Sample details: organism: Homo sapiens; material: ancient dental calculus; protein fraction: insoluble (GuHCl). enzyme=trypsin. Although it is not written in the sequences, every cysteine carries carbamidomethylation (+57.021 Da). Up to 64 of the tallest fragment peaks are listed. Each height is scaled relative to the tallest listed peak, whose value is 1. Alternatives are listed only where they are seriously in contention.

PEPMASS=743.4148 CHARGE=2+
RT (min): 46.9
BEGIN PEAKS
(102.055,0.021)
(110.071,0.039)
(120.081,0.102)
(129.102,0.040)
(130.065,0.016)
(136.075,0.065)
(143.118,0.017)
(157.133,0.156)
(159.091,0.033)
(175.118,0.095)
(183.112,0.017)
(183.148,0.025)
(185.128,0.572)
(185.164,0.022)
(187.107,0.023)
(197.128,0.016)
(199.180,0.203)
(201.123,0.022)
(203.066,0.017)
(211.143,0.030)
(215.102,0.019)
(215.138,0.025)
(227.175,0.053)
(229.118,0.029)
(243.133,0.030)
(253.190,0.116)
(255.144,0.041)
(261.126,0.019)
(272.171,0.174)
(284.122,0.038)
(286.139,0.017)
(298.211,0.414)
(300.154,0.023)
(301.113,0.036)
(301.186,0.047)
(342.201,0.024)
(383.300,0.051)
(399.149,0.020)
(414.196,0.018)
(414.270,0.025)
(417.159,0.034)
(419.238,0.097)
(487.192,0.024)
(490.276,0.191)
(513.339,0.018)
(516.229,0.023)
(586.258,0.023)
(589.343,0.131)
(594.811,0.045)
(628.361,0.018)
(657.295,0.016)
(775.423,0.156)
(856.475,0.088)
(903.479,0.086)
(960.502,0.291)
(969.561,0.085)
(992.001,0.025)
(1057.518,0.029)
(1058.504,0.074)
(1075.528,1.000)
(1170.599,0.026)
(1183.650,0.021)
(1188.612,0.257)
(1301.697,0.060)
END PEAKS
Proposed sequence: LALIDGQWVAFPR (confident, 99%)
Modified residues: none; Molecular formula: C71H108N18O17; Calculated monoisotopic mass: 1484.8140 Da; Error: +0.7 ppm; Explained intensity: 80%; Bonds covered: 11 of 12; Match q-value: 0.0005; Precursor neutral mass: 1484.815 Da
Fragment matches: 1075.53 [y9] | 185.13 [b2] | 298.21 [b3] | 960.50 [y8] | 1188.61 [y10] | 199.18 [internal LI-CO] | 490.28 [y4] | 272.17 [y2] | 775.42 [y6] | 157.13 [a2] | 589.34 [y5] | 120.08 [imm. F] | 419.24 [y3] | 175.12 [y1] | 903.48 [y7] | 1058.50 [y9-NH3] | 1301.70 [y11] | 227.18 [internal LI] | 594.81 [y10++] | 255.14 [y2-NH3] | 301.11 [internal DGQ] | 159.09 [imm. W] | 1057.52 [y9-H2O] | 229.12 [internal ID] | 1170.60 [y10-H2O] | 487.19 [internal DGQW] | 342.20 [internal LID] | 201.12 [internal ID-CO] | 414.20 [internal IDGQ] | 286.14 [internal IDG]